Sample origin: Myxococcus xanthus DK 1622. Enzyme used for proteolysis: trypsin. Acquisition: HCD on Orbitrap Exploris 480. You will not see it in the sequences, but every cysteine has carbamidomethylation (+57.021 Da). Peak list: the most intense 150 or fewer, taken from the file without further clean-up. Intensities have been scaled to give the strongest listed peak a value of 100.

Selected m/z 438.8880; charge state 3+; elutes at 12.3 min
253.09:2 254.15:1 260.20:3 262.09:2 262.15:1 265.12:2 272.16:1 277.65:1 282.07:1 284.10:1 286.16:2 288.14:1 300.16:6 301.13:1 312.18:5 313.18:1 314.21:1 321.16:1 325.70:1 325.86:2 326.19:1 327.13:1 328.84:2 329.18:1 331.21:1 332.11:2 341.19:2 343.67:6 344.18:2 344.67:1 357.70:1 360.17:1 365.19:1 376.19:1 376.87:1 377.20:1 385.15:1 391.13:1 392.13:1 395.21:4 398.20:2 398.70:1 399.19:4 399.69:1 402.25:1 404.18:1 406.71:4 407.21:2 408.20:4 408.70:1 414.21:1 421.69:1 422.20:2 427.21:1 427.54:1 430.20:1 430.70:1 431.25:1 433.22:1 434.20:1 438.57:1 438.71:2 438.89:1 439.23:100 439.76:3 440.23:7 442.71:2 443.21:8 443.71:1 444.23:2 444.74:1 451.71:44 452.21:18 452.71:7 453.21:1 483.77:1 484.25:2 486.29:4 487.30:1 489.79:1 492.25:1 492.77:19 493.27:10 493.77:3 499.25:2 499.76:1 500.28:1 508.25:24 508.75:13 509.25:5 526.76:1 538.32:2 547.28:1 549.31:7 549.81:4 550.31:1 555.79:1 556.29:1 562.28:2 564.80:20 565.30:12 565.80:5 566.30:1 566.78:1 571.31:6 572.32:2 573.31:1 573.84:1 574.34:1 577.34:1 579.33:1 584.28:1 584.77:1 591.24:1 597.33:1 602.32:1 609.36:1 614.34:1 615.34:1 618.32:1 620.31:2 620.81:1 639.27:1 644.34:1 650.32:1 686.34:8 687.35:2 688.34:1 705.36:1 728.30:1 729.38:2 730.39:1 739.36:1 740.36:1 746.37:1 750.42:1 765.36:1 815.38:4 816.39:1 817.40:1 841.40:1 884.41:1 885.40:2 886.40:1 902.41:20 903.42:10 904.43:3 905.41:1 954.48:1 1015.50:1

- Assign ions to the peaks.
  y2 +HR 312.18 | y3 +M 443.21 | y4 +K 571.31 | y4^2+ 286.16 | y5 +D 686.34 | y5^2+ 343.67 | y6 +E 815.38 | y6^2+ 408.20 | y7 +S 902.41 | y7^2+ 451.71 | y8 +I 1015.50 | y8^2+ 508.25 | y9^2+ +L 564.80 | y9^3+ 376.87 | b3 +GEL 300.16 | y4-NH3^2+ 277.65 | y6-H2O^2+ 399.19 | y7-H2O 884.41 | y7-H2O^2+ 442.71 | y8-H2O^2+ 499.25 | y9-H2O^2+ 555.79 | y10-H2O^2+ 620.31 | a3 272.16 | int(LIS) 314.21 | int(SED) 332.11 | y2 M+1 313.18 | y5^2+ M+1 344.18 | y5^2+ M+2 344.67 | y9^3+ M+1 377.20 | y6-H2O^2+ M+1 399.69 | y6^2+ M+1 408.70 | y7^2+ M+1 452.21 | y7^2+ M+2 452.71 | y7^2+ M+3 453.21 | y8^2+ M+1 508.75 | y8^2+ M+2 509.25 | y9-H2O^2+ M+1 556.29 | y9^2+ M+1 565.30 | y9^2+ M+2 565.80 | y9^2+ M+3 566.30 | y4 M+1 572.32 | y10-H2O^2+ M+1 620.81 | y5 M+1 687.35 | y6 M+1 816.39 | y6 M+2 817.40 | y7 M+1 903.42 | y7 M+2 904.43

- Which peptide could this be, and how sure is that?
  GELISEDKMHR
P(correct): 99%
Not ruled out: -
Apparently also in the isolation window: M[+15.9949]NEPEIK, charge 2, m/z 438.71; its peaks: y2 260.20 | b2 262.09 | b3 391.13 | y4 486.29 | y5 615.34 | y6 729.38